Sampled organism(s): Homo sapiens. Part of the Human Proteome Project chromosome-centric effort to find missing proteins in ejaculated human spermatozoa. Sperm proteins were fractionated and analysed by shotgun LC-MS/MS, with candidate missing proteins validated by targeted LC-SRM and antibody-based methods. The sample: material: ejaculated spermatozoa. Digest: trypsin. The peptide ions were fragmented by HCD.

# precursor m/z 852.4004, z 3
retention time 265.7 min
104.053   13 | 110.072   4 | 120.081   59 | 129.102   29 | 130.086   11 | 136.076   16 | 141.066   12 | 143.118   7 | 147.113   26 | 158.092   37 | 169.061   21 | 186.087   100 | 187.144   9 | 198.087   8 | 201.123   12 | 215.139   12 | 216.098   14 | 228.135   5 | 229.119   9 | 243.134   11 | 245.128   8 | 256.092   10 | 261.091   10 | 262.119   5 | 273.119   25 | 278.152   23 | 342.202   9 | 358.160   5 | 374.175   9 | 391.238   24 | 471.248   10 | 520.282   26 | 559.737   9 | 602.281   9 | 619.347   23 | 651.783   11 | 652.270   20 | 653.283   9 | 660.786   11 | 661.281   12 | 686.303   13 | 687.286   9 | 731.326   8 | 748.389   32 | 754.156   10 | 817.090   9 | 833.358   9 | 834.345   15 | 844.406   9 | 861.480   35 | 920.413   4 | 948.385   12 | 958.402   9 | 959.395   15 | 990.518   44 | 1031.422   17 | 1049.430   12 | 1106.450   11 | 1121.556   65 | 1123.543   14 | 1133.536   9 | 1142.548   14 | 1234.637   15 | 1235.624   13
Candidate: NASPN[Deamidated]KDC[Carbamidomethyl]AFNTLMELEVELMK (confidence 0.85); NASPNKDC[Carbamidomethyl]AFN[Deamidated]TLMELEVELMK (confidence 0.15)
These differ only in where the modification sits.
Elemental formula: C108H175N27O38S3 | Mass error: +1.6 ppm | Matched intensity: 75% | Bonds covered: 14 of 21 | From protein: Protein FAM209A (FAM209A, Q5JX71) | Position in protein: 104-125 | Neutral mass: 2554.179 Da
Peaks accounted for (first sequence): 104.053 immonium M, 120.081 immonium F, 129.102 y1-H2O, 130.086 y1-NH3, 147.113 y1, 158.092 a2, 169.061 b2-NH3, 186.087 b2, 187.144 int(TL-CO), 198.087 int(NT-H2O), 201.123 int(EV-CO), 215.139 int(TL), 216.098 int(NT), 229.119 int(EV), 243.134 int(EL), 245.128 a3, 256.092 b3-NH3, 261.091 int(ME), 262.119 int(FN), 273.119 b3, 278.152 y2, 342.202 int(LEV), 358.160 int(EVE), 374.175 int(LME), 391.238 y3, 471.248 int(ELEV), 520.282 y4, 619.347 y5, 652.270 b12-H2O 2+, 661.281 b12 2+, 748.389 y6, 861.480 y7, 959.395 b9, 990.518 y8, 1106.450 b10, 1121.556 y9, 1133.536 y19-NH3 2+, 1234.637 y10